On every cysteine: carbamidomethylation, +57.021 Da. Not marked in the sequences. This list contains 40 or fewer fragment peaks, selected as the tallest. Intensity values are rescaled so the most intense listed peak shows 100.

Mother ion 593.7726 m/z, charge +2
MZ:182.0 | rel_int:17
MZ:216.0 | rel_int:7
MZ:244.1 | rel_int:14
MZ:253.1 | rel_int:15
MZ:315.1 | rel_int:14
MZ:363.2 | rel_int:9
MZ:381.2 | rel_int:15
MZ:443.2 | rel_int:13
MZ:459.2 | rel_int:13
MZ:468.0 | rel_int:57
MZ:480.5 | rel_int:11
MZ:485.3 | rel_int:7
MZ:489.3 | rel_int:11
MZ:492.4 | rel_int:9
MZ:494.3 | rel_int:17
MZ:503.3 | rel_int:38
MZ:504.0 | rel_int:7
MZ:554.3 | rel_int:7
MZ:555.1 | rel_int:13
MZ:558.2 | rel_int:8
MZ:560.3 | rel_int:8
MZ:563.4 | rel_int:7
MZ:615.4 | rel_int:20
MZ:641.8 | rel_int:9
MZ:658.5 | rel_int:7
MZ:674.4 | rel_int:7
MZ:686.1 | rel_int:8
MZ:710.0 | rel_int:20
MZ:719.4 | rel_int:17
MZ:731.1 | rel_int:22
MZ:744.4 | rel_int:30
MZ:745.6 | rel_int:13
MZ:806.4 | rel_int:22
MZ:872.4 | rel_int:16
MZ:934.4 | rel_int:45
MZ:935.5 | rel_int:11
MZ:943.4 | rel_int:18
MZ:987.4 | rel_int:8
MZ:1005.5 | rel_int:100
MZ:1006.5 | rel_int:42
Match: DGAAQEFSKAY
Estimated confidence: firm
Also possible: none found
Modifications: none
Mass error: +0.4 ppm
Cleavages seen: 8 of 10
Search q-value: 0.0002
Protein: Probable ATP-citrate synthase subunit 1 (SPBC1703.07, Q9P7W3)
Residues whose order the peaks leave open: D1-A3
Ion assignments: 182.0 y1+; 216.0 a3+; 244.1 b3+; 253.1 y2+; 315.1 b4+; 363.2 y3-H2O+; 381.2 y3+; 443.2 b5+; 468.0 b9++; 503.3 b10++; 554.3 b6-H2O+; 615.4 y5+; 719.4 b7+; 744.4 y6+; 745.6 y6+ iso1; 806.4 b8+; 872.4 y7+; 934.4 b9+; 935.5 b9+ iso1; 943.4 y8+; 987.4 b10-H2O+; 1005.5 b10+; 1006.5 b10+ iso1

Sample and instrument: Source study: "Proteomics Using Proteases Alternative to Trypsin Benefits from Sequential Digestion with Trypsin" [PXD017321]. The sample comes from Schizosaccharomyces pombe OY26. Recorded for this sample: strain: oy26; material: whole cell lysate; extract: in-gel digest with AspN. Proteolytic enzyme: Asp-N. The spectra come from LTQ Orbitrap Elite, and fragmentation was by CID. Fragment tolerance: 0.5 m/z.